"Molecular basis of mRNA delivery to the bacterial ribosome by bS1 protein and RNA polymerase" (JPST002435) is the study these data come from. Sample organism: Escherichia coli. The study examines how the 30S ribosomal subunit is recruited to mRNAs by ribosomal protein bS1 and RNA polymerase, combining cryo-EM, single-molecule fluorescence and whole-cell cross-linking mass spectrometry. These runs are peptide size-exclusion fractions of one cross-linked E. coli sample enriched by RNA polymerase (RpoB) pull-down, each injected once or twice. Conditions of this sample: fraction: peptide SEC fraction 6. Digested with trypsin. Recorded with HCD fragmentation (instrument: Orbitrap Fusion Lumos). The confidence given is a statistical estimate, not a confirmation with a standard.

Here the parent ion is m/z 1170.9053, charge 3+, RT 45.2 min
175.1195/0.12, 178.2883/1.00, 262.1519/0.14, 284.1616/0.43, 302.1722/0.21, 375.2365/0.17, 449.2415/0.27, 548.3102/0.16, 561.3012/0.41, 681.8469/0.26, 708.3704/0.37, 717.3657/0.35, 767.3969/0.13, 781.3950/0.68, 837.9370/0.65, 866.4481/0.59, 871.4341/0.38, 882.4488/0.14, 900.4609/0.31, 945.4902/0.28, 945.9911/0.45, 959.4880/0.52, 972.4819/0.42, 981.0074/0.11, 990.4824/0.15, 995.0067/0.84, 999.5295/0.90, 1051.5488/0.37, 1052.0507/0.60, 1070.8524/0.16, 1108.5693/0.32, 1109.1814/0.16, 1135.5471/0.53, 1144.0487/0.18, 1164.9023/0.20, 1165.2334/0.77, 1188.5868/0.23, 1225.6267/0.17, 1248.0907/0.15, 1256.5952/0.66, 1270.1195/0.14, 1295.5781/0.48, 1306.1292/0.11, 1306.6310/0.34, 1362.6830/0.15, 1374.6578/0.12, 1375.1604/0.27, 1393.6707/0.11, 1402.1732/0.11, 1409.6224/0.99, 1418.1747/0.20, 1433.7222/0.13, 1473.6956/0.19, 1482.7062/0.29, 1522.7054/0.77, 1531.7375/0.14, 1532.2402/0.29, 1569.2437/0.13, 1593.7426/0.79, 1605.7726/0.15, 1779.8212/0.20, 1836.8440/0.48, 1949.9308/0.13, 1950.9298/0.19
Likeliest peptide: STIFVQSHVPEHAQLGWALNC[Carbamidomethyl]YTYFGELSR (firm)
Mods: carbamidomethylation on C21
Molecular formula: C160H232N42O46S
Calculated mass: 3509.6827 Da
Mass error: +3.2 ppm
Share of listed intensity explained: 85%
Bond coverage: 25 of 29
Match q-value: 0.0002
Protein: Tryptophan--tRNA ligase (trpS, P67589)
Protein's organism: Escherichia coli
Precursor neutral mass: 3509.694 Da
Interpreted peaks:
175.1195/0.12 y1, 178.2883/1.00 ?, 262.1519/0.14 y2, 284.1616/0.43 b3-H2O, 302.1722/0.21 b3, 375.2365/0.17 y3, 449.2415/0.27 b4, 548.3102/0.16 b5, 561.3012/0.41 y5, 681.8469/0.26 b12++, 708.3704/0.37 y6, 717.3657/0.35 b13++, 767.3969/0.13 ?, 781.3950/0.68 b14++, 837.9370/0.65 b15++, 866.4481/0.59 b16++, 871.4341/0.38 y7, 882.4488/0.14 b8-H2O, 900.4609/0.31 b8, 945.4902/0.28 ?, 945.9911/0.45 ?, 959.4880/0.52 b17++, 972.4819/0.42 y8, 981.0074/0.11 ?, 990.4824/0.15 ?, 995.0067/0.84 b18++, 999.5295/0.90 b9, 1051.5488/0.37 b19++, 1052.0507/0.60 b19++ iso1, 1070.8524/0.16 ?, 1108.5693/0.32 b20++, 1109.1814/0.16 ?, 1135.5471/0.53 y9, 1144.0487/0.18 ?, 1164.9023/0.20 p-H2O+++, 1165.2334/0.77 p-NH3+++, 1188.5868/0.23 b21++, 1225.6267/0.17 b11, 1248.0907/0.15 y21-NH3++, 1256.5952/0.66 y21++, 1270.1195/0.14 b22++, 1295.5781/0.48 y10, 1306.1292/0.11 y22++, 1306.6310/0.34 y22++ iso1, 1362.6830/0.15 b12, 1374.6578/0.12 y23++, 1375.1604/0.27 y23++ iso1, 1393.6707/0.11 b24-NH3++, 1402.1732/0.11 b24++, 1409.6224/0.99 y11, 1418.1747/0.20 y24++, 1433.7222/0.13 b13, 1473.6956/0.19 y25-NH3++, 1482.7062/0.29 ?, 1522.7054/0.77 y12, 1531.7375/0.14 y26++, 1532.2402/0.29 y26++ iso1, 1569.2437/0.13 ?, 1593.7426/0.79 y13, 1605.7726/0.15 ?, 1779.8212/0.20 y14, 1836.8440/0.48 y15, 1949.9308/0.13 y16, 1950.9298/0.19 y16 iso1